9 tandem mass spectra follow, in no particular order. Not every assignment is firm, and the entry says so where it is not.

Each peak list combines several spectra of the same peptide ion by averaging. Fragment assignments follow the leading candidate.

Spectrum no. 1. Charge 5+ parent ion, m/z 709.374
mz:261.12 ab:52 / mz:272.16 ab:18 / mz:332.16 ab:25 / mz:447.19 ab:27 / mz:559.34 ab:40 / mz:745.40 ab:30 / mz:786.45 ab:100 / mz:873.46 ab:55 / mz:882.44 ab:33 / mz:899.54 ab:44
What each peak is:
mz,ion
559.34,y4
745.40,y6 +AD
873.46,y7 +Q
786.45,b7
899.54,b8 +L
261.12,internal PY
332.16,internal PYA
447.19,internal PYAN[Deamidated]
Top candidate: KILVTC[Carbamidomethyl]ALPYAN[Deamidated]GSIHLGHMLEHIQADVWVR (confidence 0.60)

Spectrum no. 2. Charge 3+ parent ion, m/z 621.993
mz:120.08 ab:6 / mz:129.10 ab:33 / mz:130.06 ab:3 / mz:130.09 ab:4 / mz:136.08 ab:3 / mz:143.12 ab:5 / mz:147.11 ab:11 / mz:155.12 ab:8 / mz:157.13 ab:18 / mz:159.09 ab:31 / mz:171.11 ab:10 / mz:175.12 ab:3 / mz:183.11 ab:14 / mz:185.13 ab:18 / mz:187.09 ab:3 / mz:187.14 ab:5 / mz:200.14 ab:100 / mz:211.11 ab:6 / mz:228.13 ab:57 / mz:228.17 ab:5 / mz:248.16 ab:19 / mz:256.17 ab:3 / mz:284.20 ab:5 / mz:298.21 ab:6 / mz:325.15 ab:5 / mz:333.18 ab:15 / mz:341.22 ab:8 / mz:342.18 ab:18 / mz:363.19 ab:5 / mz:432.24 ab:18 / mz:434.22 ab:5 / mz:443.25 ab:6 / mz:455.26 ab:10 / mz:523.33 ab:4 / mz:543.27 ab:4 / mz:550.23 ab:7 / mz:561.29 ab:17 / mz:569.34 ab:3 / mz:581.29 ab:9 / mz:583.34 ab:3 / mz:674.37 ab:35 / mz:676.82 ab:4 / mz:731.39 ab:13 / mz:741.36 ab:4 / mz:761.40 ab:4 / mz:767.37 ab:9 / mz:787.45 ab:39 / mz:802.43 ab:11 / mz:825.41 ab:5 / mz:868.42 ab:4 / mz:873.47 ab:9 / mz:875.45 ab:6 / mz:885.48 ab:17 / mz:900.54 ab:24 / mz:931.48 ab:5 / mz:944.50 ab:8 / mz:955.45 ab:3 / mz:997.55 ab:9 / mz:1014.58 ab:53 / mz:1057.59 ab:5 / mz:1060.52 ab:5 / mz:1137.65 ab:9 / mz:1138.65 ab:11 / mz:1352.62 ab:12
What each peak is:
mz,ion
147.11,y1 +K
248.16,y2 +T
363.19,y3 +N[Deamidated]
434.22,y4 +A
581.29,y5 +F
767.37,y6 +W
868.42,y7 +T
955.45,y8 +S
171.11,b2 +LG
284.20,b3 +I
455.26,b8++
129.10,y1-H2O
130.09,y1-NH3
143.12,a2
120.08,F immonium
159.09,W immonium
Top candidate: LGIVKPWN[Deamidated]STWFAN[Deamidated]TK (confidence 0.99)
Theoretical neutral mass: 1862.9567 Da
Source protein: Small ribosomal subunit protein uS3 (rpsC, P0A7V3)
Residues: 12-27
Stretches of unproven order: L1-G2, V4-N8

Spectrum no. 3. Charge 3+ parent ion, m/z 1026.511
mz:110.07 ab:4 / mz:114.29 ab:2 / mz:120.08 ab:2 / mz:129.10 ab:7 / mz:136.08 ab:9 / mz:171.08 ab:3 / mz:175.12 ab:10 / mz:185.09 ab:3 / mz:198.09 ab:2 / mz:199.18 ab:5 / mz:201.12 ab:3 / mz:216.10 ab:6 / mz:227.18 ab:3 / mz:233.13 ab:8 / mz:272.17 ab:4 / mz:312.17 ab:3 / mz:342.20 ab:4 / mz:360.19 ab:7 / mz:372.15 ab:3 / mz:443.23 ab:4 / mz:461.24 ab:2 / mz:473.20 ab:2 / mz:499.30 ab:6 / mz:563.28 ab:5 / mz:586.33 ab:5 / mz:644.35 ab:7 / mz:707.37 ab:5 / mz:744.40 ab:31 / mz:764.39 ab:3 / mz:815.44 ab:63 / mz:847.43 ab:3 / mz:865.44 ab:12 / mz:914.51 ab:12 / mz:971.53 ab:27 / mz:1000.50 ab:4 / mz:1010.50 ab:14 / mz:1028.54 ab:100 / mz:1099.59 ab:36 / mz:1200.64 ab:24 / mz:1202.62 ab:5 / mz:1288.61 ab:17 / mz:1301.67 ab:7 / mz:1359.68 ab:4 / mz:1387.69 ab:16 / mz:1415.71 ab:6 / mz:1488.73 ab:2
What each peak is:
mz,ion
175.12,y1 +R
272.17,y2 +P
499.30,y5 +GLG
586.33,y6 +S
744.40,y8 +TG
815.44,y9 +A
914.51,y10 +V
971.53,y11 +G
1099.59,y13 +AG
1200.64,y14 +T
1301.67,y15 +T
227.18,b2 +LL
342.20,b3 +D
707.37,b6 +IDH
764.39,b7 +G
865.44,b8 +T
563.28,b10++ +YP
1288.61,b11 +Y
1387.69,b12 +V
1488.73,b13 +T
312.17,y3-NH3
847.43,b8-H2O
1010.50,b9-H2O
199.18,a2
1359.68,a12
198.09,internal NT-H2O
201.12,internal VT
216.10,internal NT
360.19,internal PYV
461.24,internal PYVT
110.07,H immonium
136.08,Y immonium
Top candidate: LLDIDHGTYPYVTSSNTTAGGVATGSGLGPR (confidence 0.99)
Theoretical neutral mass: 3076.5102 Da
Source protein: Adenylosuccinate synthetase (purA, P0A7D4)
Residues: 228-258
Stretches of unproven order: I4-H6, Y9-P10, S14-N16, A19-G20, T24-G25, G27-G29

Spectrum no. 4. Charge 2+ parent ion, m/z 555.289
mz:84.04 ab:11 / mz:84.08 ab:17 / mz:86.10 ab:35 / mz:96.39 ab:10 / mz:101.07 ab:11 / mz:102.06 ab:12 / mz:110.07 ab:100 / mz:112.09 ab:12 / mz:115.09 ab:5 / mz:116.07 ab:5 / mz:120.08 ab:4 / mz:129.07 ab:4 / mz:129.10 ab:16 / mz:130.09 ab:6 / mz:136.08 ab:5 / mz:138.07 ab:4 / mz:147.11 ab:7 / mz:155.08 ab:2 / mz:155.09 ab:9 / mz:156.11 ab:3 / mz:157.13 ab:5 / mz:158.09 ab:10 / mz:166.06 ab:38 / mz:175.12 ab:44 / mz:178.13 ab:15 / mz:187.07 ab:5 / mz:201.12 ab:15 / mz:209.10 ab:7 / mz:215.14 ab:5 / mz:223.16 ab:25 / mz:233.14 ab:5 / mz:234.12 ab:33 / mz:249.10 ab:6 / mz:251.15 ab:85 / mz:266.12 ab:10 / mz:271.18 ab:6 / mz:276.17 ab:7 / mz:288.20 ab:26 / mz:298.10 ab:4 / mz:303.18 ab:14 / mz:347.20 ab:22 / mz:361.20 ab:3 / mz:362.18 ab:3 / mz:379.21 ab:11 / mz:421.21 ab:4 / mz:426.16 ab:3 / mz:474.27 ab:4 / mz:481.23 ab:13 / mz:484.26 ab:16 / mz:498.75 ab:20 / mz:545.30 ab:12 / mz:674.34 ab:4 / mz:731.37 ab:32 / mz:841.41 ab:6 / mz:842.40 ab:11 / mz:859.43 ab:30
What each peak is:
mz,ion
175.12,y1 +R
288.20,y2 +L
474.27,y4 +GE
545.30,y5 +A
674.34,y6 +E
731.37,y7 +G
859.43,y8 +Q
498.75,y9++ +H
251.15,b2 +LH
379.21,b3 +Q
158.09,y1-NH3
271.18,y2-NH3
841.41,y8-H2O
842.40,y8-NH3
421.21,y8-H2O++
233.14,b2-H2O
361.20,b3-H2O
362.18,b3-NH3
223.16,a2
129.07,internal AG
187.07,internal GE
266.12,internal HQ
84.04,E-H2O immonium
86.10,L/I immonium
101.07,Q immonium
102.06,E immonium
110.07,H immonium
112.09,R-NH3 immonium
Top candidate: LHQGEAGELR (confidence 0.99)
Theoretical neutral mass: 1108.5625 Da
Source protein: Uncharacterized HTH-type transcriptional regulator YnfL (ynfL, P77559)
Residues: 87-96
Stretches of unproven order: G7-E8

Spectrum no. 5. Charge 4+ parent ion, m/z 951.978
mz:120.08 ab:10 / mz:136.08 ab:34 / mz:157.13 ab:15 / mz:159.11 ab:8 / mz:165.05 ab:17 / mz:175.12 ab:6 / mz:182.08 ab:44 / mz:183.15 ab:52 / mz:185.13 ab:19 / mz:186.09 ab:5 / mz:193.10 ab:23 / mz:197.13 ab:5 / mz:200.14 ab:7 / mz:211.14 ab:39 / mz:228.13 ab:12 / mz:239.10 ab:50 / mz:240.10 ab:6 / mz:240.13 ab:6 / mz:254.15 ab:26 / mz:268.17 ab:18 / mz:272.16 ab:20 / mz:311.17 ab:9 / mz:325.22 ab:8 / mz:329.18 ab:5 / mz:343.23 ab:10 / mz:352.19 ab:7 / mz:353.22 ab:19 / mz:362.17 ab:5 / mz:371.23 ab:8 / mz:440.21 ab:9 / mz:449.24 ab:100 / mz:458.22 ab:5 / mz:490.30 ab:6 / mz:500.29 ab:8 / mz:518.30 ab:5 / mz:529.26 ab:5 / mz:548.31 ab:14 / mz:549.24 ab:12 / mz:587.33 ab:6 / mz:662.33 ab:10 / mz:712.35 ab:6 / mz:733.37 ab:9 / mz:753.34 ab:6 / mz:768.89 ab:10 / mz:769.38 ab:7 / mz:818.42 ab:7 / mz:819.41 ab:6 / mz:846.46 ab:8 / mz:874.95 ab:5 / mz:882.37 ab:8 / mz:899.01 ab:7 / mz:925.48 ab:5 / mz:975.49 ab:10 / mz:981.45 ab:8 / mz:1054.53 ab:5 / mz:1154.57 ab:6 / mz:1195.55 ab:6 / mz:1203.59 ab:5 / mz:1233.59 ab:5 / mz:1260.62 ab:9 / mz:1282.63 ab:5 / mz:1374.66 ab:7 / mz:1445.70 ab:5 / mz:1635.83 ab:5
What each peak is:
mz,ion
182.08,y1 +Y
239.10,y2 +G
352.19,y3 +I
449.24,y4 +P
548.31,y5 +V
185.13,b2 +LA
272.16,b3 +S
371.23,b4 +V
518.30,b5 +F
254.15,b3-H2O
353.22,b4-H2O
500.29,b5-H2O
157.13,a2
343.23,a4
490.30,a5
183.15,internal PI-CO
186.09,internal GQ
197.13,internal VP
211.14,internal PI
268.17,internal PIG
120.08,F immonium
136.08,Y immonium
240.10,y2 iso1
Top candidate: LASVFSSTGTGGGQEQTITSTWTTLAHHGMVIVPIGY (confidence 0.90)
Theoretical neutral mass: 3803.8829 Da
Source protein: NAD(P)H dehydrogenase (quinone) (wrbA, P0A8G6)
Residues: 107-143
Stretches of unproven order: L1-A2, S6-I32

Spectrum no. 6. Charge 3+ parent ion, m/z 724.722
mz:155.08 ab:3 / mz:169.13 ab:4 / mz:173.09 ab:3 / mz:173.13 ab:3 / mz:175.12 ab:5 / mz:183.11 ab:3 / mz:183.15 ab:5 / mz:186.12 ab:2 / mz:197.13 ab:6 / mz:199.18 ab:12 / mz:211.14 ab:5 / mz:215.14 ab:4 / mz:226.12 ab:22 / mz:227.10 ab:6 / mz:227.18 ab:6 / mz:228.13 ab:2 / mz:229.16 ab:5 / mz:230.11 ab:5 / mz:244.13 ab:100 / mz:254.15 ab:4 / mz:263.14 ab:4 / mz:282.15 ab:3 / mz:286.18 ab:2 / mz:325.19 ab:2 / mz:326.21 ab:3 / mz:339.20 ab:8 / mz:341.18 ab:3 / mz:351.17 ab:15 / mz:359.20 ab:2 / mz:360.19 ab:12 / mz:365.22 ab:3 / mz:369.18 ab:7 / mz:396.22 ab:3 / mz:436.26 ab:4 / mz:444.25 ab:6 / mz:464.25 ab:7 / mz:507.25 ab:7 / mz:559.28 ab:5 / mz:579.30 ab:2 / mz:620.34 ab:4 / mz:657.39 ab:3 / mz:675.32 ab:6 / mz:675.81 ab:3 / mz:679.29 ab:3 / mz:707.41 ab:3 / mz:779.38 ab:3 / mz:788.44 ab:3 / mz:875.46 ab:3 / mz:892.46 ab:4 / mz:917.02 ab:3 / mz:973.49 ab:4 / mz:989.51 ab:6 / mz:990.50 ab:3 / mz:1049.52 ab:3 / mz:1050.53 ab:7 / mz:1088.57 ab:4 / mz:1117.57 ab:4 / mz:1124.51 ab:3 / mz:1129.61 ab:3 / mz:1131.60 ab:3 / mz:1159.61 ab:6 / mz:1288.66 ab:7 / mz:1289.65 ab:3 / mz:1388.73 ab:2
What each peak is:
mz,ion
175.12,y1 +R
675.32,y6
788.44,y7 +L
875.46,y8 +S
989.51,y9 +N
1088.57,y10 +V
1159.61,y11 +A
1288.66,y12 +E
973.49,y19++
227.18,b2 +LL
990.50,b20-H2O++
199.18,a2
1289.65,y12 iso1
Top candidate: LLAESGLTVEAVNSLDDAAKR (confidence 0.90)
Theoretical neutral mass: 2171.1434 Da
Stretches of unproven order: A3-V9, D16-K20

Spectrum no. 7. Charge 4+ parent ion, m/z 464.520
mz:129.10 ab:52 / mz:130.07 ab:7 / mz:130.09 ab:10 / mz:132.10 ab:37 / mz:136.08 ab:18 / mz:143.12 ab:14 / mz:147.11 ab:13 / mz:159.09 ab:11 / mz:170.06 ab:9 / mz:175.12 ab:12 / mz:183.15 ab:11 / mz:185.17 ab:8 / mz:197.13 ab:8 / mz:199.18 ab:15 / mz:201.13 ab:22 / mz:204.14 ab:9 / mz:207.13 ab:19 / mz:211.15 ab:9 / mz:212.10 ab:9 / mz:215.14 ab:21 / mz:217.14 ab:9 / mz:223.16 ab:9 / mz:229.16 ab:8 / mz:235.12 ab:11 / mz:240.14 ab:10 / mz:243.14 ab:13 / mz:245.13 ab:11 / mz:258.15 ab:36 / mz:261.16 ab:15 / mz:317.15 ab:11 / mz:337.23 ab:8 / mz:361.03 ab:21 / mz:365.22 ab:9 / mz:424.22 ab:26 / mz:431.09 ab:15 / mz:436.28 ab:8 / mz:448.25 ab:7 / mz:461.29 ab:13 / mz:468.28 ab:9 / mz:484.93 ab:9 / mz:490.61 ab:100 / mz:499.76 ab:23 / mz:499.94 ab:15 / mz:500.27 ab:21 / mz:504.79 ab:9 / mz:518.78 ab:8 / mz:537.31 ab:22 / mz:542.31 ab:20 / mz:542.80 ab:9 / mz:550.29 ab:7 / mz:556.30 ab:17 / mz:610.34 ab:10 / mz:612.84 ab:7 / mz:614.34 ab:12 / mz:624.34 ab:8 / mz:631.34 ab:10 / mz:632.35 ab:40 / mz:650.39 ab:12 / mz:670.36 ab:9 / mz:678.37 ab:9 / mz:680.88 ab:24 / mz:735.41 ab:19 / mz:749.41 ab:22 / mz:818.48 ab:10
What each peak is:
mz,ion
132.10,y1 +L
243.14,b2 +LE
518.78,b8++
632.35,b10++ +IN
680.88,b11++ +P
749.41,b12++ +H
499.94,b12+++
215.14,a2
159.09,W immonium
500.27,b12+++ iso1
Top candidate: LEKWQTHLINPHIIL (confidence 0.90)
Theoretical neutral mass: 1854.0516 Da
Source protein: Ribosome-associated inhibitor A (raiA, P0AD49)
Residues: 27-41
Stretches of unproven order: L1-E2, K3-L8, I9-N10

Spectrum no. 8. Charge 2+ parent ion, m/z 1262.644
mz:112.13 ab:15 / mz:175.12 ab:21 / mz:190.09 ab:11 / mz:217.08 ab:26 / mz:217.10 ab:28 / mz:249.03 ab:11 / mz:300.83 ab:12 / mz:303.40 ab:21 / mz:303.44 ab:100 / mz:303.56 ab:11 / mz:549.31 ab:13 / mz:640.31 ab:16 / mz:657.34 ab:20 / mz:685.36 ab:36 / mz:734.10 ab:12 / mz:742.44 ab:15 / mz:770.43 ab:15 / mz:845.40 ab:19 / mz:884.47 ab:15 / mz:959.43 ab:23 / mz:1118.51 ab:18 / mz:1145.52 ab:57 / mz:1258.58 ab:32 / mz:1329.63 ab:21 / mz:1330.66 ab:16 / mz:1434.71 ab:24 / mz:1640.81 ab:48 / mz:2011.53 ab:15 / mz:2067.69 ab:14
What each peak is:
mz,ion
175.12,y1 +R
685.36,y6
845.40,y7 +C[Carbamidomethyl]
959.43,y8 +N
1145.52,y9 +W
1258.58,y10 +I
1329.63,y11 +A
1640.81,y14 +PLT
657.34,b6
770.43,b7 +I
884.47,b8 +N
640.31,b6-NH3
Top candidate: LAVNC[Carbamidomethyl]VINPLTAIWNC[Carbamidomethyl]PNGELR (confidence 0.90)
Theoretical neutral mass: 2523.2726 Da
Source protein: 2-dehydropantoate 2-reductase (panE, P0A9J4)
Residues: 177-198
Stretches of unproven order: L1-V6, P9-T11, P17-L21

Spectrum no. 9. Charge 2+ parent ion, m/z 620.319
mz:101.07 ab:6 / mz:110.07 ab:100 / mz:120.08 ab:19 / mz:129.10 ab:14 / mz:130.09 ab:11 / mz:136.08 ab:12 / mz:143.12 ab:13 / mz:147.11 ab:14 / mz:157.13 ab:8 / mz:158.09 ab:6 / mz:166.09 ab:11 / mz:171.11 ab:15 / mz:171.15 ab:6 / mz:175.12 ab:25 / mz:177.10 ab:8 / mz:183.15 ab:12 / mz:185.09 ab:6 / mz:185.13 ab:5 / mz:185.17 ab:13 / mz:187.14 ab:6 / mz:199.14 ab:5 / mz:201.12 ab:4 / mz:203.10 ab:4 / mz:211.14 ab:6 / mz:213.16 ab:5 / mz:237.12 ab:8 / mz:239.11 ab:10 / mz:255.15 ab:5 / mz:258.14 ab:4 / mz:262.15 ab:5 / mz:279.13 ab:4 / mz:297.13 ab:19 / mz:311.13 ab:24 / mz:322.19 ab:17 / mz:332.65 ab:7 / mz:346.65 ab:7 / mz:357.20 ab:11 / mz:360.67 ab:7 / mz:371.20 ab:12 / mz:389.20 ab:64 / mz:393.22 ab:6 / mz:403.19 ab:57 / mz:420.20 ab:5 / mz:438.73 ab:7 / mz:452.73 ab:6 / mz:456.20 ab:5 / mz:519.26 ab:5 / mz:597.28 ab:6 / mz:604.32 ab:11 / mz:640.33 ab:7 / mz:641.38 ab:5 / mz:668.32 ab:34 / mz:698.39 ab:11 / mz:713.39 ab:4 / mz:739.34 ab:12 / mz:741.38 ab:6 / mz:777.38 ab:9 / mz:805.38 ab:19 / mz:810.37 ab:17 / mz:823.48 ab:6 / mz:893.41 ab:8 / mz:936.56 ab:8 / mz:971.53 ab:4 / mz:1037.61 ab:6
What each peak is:
mz,ion
166.09,y1 +F
237.12,y2 +A
185.13,b2 +LA
322.19,b3 +H
393.22,b4 +A
597.28,b6 +M[Oxidation]G
668.32,b7 +A
805.38,b8 +H
403.19,b8++
452.73,b9++ +V
604.32,b7-CH4SO
741.38,b8-CH4SO
157.13,a2
640.33,a7
777.38,a8
110.07,H immonium
120.08,F immonium
Top candidate: LAHAM[Oxidation]GAHVVAF (confidence 0.99)
Theoretical neutral mass: 1238.6230 Da
Source protein: Aldehyde reductase YahK (yahK, P75691)
Residues: 193-204
Stretches of unproven order: L1-A2, M5-G6

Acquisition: The biological material was derived from Escherichia coli. The fragmentation method was HCD.